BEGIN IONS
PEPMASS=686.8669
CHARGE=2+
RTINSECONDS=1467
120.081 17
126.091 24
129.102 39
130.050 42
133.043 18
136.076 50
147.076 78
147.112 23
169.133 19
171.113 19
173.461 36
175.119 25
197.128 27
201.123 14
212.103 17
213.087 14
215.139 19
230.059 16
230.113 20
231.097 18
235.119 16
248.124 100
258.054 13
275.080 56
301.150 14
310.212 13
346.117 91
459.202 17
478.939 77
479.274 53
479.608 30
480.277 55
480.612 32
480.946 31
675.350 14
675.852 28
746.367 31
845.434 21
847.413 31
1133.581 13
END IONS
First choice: C(+57.02)NALGKPVITATQ
Estimated confidence: 85%
Mods: carbamidomethylation on C1; Chemical formula: C58H101N17O19S; Monoisotopic mass: 1371.7180 Da; Precursor mass error: +0.9 ppm; Intensity explained: 38%; Backbone bonds with an ion: 5 of 12; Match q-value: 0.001; Observed mass: 1371.719 Da
Fragment annotation:
  147.076 y1
  248.124 y2
  275.080 b2
  346.117 b3
  459.202 b4
  130.050 y1-NH3
  230.113 y2-H2O
  231.097 y2-NH3
  301.150 y3-H2O
  258.054 b2-NH3
  133.043 a1
  310.212 int(PVI)

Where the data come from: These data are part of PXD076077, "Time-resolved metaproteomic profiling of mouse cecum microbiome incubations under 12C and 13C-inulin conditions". Cecal microbial cells incubated anaerobically at 37 °C in 10-fold diluted Gifu medium with 4 g/l inulin or U-13C-inulin; proteins trypsin-digested; label-free DDA LC-MS/MS on Orbitrap Fusion. Digestion: trypsin. Mass spectrometer Orbitrap Fusion, fragmentation HCD.